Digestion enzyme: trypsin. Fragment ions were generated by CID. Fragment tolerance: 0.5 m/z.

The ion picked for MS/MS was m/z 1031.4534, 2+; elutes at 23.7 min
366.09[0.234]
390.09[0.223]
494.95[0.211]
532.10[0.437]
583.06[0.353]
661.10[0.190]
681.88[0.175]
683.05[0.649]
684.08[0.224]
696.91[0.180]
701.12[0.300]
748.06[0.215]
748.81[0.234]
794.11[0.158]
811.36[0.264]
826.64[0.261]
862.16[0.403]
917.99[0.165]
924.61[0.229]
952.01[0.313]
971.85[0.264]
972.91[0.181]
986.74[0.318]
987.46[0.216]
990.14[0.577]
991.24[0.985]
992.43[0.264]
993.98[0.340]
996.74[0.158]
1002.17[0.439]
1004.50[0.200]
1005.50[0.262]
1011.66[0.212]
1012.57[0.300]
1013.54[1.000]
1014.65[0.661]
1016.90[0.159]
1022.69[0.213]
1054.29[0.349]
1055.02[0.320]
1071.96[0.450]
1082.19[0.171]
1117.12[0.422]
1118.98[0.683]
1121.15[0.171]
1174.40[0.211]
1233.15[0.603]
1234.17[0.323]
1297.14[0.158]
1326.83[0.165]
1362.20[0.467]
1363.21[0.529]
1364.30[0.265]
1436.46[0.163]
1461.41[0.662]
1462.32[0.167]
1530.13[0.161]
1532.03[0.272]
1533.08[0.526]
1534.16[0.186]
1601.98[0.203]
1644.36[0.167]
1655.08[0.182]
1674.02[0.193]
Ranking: {"EANSQAVENEGANSEAAENK": "secure, 99%"}
Modifications: none
Molecular formula: C80H128N26O38
Explained intensity: 30%
Bond coverage: 9 of 19
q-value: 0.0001
Peak labels:
- y(3), 390.09
- y(5), 532.10
- y(6), 661.10
- y(7), 748.06
- y(8), 862.16
- y(10), 990.14
- y(12), 1233.15
- y(13), 1362.20
- y(14), 1461.41
- b(6)-H2O, 583.06
- b(7)-NH3, 683.05
- b(10)-H2O, 1054.29
- b(13)-NH3, 1297.14
- y(13)²⁺ or b(7)-H2O, 681.88
- b(7)-NH3 M+1, 684.08
- y(12) M+1, 1234.17
- y(14) M+1, 1462.32